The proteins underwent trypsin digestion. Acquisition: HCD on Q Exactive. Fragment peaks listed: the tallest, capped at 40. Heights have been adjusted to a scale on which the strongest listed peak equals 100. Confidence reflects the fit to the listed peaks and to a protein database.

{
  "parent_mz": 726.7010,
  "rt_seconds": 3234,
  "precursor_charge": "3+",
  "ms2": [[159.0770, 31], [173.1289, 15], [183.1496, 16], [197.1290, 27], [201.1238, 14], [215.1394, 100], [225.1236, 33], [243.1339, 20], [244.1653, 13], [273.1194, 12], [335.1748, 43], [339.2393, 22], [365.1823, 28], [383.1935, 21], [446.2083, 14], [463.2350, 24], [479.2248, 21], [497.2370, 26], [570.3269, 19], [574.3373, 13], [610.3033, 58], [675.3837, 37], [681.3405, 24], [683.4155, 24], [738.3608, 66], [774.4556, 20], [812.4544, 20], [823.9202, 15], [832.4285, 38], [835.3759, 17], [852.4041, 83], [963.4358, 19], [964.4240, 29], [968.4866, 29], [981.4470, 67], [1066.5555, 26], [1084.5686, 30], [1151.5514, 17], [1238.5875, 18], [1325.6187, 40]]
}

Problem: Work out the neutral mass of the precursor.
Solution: Result 2177.081 Da; calc: (m/z − 1.00728) × 3.

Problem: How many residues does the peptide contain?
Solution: The peptide is 21 residues long.

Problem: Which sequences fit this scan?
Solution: ELGTNPLKSSGIENGAFQGMK
Certainty: high

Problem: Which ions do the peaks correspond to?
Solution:
335.1748	y3
463.2350	y4
610.3033	y5
681.3405	y6
738.3608	y7
852.4041	y8
981.4470	y9
1151.5514	y11
1238.5875	y12
1325.6187	y13
832.4285	y16^2
968.4866	y19^2
243.1339	b2
1084.5686	b11
446.2083	y4-NH3
835.3759	y8-NH3
963.4358	y9-H2O
964.4240	y9-NH3
823.9202	y16-NH3^2
225.1236	b2-H2O
383.1935	b4-H2O
497.2370	b5-H2O
1066.5555	b11-H2O
215.1394	a2
159.0770	int. GT
273.1194	int. GTN
339.2393	int. PLK
570.3269	int. PLKSSG

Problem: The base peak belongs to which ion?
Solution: The peak at m/z 215.1394 comes from a2, that is, the first 2 residues (EL), charge 1+, minus CO.

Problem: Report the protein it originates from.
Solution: Decorin (DCN, P07585), residues 180 to 200.